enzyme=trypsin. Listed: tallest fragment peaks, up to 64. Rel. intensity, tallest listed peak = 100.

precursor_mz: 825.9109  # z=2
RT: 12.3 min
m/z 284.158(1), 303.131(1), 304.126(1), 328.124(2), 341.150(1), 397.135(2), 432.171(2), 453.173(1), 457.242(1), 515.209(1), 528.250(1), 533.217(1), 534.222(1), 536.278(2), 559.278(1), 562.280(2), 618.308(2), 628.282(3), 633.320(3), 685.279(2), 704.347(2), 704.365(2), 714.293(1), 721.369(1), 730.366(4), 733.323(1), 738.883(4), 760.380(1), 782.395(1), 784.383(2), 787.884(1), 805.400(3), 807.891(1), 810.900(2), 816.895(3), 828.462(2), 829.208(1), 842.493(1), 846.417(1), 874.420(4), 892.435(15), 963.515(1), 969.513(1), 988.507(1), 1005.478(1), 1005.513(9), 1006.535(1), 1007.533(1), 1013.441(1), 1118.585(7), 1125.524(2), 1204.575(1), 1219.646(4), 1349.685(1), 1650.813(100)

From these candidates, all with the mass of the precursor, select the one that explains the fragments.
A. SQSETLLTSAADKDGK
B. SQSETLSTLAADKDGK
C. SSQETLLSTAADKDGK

C, which is SSQETLLSTAADKDGK. b and y ion matches: 12 for A, 12 for B and 15 for C.

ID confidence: very strong, 99%
Assignments: 303.131 b3; 432.171 b4; 515.209 b5-H2O; 533.217 b5; 562.280 y5; 628.282 b6-H2O; 633.320 y6; 704.365 y7; 730.366 y14-NH3++; 738.883 y14++; 782.395 y15++; 805.400 y8; 816.895 prec-H2O++; 846.417 b8; 874.420 y9-H2O; 892.435 y9; 988.507 y10-NH3; 1005.513 y10; 1118.585 y11; 1204.575 b12; 1219.646 y12; 1650.813 prec